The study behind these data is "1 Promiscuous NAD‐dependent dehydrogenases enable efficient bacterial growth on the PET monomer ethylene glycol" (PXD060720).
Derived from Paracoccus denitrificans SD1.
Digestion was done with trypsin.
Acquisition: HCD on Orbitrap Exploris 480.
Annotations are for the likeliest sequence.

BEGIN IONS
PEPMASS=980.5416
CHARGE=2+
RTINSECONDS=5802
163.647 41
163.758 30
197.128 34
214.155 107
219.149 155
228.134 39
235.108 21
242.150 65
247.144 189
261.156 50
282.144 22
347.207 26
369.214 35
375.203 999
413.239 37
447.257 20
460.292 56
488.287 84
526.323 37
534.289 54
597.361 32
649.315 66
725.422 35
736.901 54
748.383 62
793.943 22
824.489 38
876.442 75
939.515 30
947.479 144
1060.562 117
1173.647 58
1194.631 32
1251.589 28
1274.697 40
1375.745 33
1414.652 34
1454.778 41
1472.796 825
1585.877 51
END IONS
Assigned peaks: 261.16 is y3 +GGK, 447.26 is y5 +SV, 534.29 is y6 +S, 649.32 is y7 +D, 748.38 is y8 +V, 876.44 is y9 +Q, 947.48 is y10 +A, 1060.56 is y11 +L, 1173.65 is y12 +L, 1274.70 is y13 +T, 1375.75 is y14 +T, 1472.80 is y15 +P, 736.90 is y15(2+), 1585.88 is y16 +I, 247.14 is b2 +FV, 375.20 is b3 +Q, 488.29 is b4 +I, 1454.78 is y15-H2O, 219.15 is a2, 347.21 is a3, 460.29 is a4, 214.16 is internal-QI-CO, 228.13 is internal-VQ, 242.15 is internal-QI, 413.24 is internal-IPTT, 526.32 is internal-PTTLL, 597.36 is internal-PTTLLA
Possible sequences:
1. FVQIPTTLLAQVDSSVGGK (firm)
Molecular formula: C88H146N22O28 | Mass error: +0.5 ppm | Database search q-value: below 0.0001